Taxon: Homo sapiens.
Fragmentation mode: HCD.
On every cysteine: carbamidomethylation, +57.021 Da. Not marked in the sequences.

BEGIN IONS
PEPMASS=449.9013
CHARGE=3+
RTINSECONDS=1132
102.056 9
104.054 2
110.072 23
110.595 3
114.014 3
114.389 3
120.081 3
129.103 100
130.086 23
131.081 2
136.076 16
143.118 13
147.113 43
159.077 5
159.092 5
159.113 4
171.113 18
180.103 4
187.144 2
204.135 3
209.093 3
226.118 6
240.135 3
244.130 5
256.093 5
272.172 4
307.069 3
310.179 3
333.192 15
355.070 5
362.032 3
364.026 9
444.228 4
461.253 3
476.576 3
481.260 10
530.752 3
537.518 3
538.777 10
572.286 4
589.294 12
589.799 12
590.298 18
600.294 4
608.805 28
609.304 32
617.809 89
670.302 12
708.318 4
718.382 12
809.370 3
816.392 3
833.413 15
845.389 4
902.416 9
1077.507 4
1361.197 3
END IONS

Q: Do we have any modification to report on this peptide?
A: No modification to report.

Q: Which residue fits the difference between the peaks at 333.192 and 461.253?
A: The two peaks differ by 128.061; this matches glutamine (Q), residue mass 128.059.

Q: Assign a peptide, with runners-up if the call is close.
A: LGTDKDKEQWK [99%]

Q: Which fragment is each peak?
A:
- Imm-E, 102.056
- y1-H2O, 129.103
- y1-NH3, 130.086
- internal GT-CO, 131.081
- a2, 143.118
- y1, 147.113
- internal GT, 159.077
- Imm-W, 159.092
- b2, 171.113
- internal DK, 244.130
- y2, 333.192
- b8++, 444.228
- y3, 461.253
- y7++, 481.260
- y8++, 538.777
- y4-H2O, 572.286
- y9++, 589.294
- y9++ 13C, 589.799
- y4, 590.298
- y10-H2O++, 608.805
- y10-NH3++, 609.304
- y10++, 617.809
- y5, 718.382
- y6-NH3, 816.392
- y6, 833.413

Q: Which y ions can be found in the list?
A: y1, y2, y3, y4, y5, y6, y7, y8, y9 and y10.